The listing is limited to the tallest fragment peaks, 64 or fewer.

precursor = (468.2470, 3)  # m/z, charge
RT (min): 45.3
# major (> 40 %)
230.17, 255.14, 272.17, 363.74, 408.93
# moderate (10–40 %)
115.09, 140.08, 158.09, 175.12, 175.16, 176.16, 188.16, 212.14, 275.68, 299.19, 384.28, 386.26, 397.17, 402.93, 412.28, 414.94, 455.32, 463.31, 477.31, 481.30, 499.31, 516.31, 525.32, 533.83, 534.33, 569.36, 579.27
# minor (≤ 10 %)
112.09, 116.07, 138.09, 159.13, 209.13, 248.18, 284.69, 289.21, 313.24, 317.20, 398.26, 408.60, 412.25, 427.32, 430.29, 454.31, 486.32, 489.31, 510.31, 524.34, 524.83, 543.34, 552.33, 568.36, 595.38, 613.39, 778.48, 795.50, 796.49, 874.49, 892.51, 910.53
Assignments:
mz,ion
112.09,immonium R-NH3
158.09,y1-NH3
175.12,y1
230.17,whole tag
255.14,y2-NH3
272.17,y2
363.74,y4 2+
397.17,b1
398.26,y5-H3PO4 2+
412.28,b2-H3PO4
579.27,b3-H3PO4
795.50,y5-H3PO4
Proposed peptide: [+229.1629]-S[+79.9663]LS[+79.9663]PK[+229.1629]PR
Assignment confidence: 0.99
Theoretical neutral mass: 1401.7188 Da | Precursor error: +0.3 ppm | Cleavages seen: 4 of 6 | From protein: Serine/threonine-protein kinase PRP4 homolog (PRP4K, Q13523) | Location: 354-360 | Taxon: Homo sapiens | Precursor neutral mass: 1401.719 Da | Residues whose order the peaks leave open: L2-S3, P4-K5

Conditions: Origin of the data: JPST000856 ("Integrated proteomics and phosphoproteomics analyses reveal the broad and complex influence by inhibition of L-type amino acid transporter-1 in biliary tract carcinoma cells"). Material from Homo sapiens was analysed. The sample: strain: KKU-100; material: biliary tract cancer cells; extract: IMAC phosphopeptide enrichment. Cleavage enzyme: trypsin. For these measurements the instrument was Q Exactive.